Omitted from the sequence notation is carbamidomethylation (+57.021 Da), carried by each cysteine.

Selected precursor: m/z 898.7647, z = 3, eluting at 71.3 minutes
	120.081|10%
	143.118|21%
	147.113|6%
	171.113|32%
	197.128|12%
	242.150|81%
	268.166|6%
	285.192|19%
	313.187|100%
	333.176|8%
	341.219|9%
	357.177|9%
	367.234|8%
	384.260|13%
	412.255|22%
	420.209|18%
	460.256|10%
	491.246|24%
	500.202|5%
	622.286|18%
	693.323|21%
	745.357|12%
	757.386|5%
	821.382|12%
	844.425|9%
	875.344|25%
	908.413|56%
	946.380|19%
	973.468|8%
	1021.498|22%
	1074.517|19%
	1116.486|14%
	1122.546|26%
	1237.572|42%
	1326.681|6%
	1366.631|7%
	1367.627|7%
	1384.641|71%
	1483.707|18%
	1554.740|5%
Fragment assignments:
y6 745.357
y7 +V 844.425
y8 +E 973.468
y9 +T 1074.517
imm F 120.081
Top hit: FDFSHFSPLTAEQITEVENNVNR (prob. 60%)
Neutral mass: 2693.272 Da
Further peaks fit a co-eluting peptide: AVAAVFDTISQAMASGEK, 2+, precursor 898.45. Ions: y1 147.113, b2 171.113, b3 242.150, b4 313.187, y3 333.176, b5 412.255, y4 420.209, y5 491.246, y6 622.286, y7 693.323, y8 821.382, y9 908.413, y10 1021.498, y11 1122.546, y12 1237.572, y13 1384.641, y14 1483.707, y15 1554.740

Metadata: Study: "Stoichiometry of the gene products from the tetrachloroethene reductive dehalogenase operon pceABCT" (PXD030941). The analysed material came from Dehalobacter restrictus. The protease here was trypsin. MS instrument: Orbitrap Exploris 480 | fragmentation: HCD.